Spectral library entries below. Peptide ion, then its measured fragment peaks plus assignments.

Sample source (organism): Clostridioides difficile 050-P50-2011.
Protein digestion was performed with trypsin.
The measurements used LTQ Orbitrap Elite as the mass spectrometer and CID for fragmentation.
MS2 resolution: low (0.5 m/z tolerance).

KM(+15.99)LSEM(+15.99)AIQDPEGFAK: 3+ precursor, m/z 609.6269
267.03; I=125
281.09; I=105
355.07; I=663
382.10; I=63
398.34; I=95
412.40; I=302 b7++
440.15; I=64
446.42; I=162 y8++
454.87; I=999
468.88; I=631 b8++
496.97; I=108
501.07; I=80
503.09; I=159 y9++
516.70; I=73
518.98; I=115
523.63; I=88
532.72; I=310 b9++
533.54; I=129
538.38; I=88 y10++
547.35; I=65
561.07; I=132
562.06; I=113
577.97; I=62
579.86; I=106
582.17; I=75
585.73; I=70
587.40; I=127 b5-H2O
588.17; I=70
589.10; I=128
590.32; I=593 b10++
591.23; I=327
592.14; I=246
593.18; I=91
595.13; I=78
595.82; I=81
597.63; I=230
600.62; I=241
601.47; I=77
627.23; I=68
648.48; I=455 y6
651.41; I=98
694.49; I=73 b12-H2O++
705.56; I=86
710.61; I=71
719.57; I=75
763.49; I=597 y7
764.50; I=109 y7 M+1
765.44; I=67
773.31; I=98
789.52; I=109
791.54; I=88
799.17; I=95
805.68; I=572 b14++
808.54; I=115
822.48; I=145
823.41; I=634 b7
824.52; I=180 b7 M+1
833.53; I=61
841.27; I=146 b15++ or y15-H2O++
874.45; I=164 y8-NH3
891.49; I=943 y8
892.46; I=324 y8 M+1
936.58; I=199 b8
1180.71; I=65
ID confidence: 0.99